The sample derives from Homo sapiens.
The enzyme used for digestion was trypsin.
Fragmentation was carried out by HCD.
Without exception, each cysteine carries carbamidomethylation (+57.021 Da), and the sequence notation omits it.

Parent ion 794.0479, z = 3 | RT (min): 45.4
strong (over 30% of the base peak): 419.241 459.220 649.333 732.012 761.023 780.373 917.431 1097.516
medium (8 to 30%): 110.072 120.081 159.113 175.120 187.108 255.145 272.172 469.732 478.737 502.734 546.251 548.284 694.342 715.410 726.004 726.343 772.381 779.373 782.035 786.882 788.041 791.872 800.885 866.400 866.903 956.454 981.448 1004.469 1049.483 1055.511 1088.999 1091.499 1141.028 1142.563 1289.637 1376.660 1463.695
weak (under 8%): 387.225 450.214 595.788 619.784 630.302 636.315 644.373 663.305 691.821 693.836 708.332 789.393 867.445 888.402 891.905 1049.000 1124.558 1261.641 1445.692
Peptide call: VSPGTRPTAMGSFSSHMTEFPR
Probability: 0.99
Molecular formula: C102H158N30O32S2
Monoisotopic mass: 2379.1100 Da
Precursor mass error: +5.0 ppm
Bond coverage: 16 of 21
From protein: Basic helix-loop-helix ARNT-like protein 2 (BMAL2, Q8WYA1)
Residues whose order the peaks leave open: G4-R6, P7-M10
Annotation:
y1 175.120
y2 272.172
y3 419.241
y4 548.284
y5 649.333
y6 780.373
y7 917.431
y7++ 459.220
y8 1004.469
y8++ 502.734
y9 1091.499
y9++ 546.251
y10++ 619.784
y11++ 663.305
y12++ 691.821
y16++ 891.905
y19++ 1049.000
y20++ 1097.516
y20+++ 732.012
y21++ 1141.028
y21+++ 761.023
b2 187.108
b12 1142.563
b13 1289.637
b14 1376.660
b15 1463.695
b16++ 800.885
b17++ 866.400
b19++ 981.448
y2-NH3 255.145
y7-H2O++ 450.214
y20-NH3++ 1088.999
b12-H2O 1124.558
b13-H2O++ 636.315
b15-H2O 1445.692
b16-H2O++ 791.872
a2 159.113
a13 1261.641
precursor-H2O+++ 788.041
Imm-H 110.072
Imm-F 120.081
b17++ iso1 866.903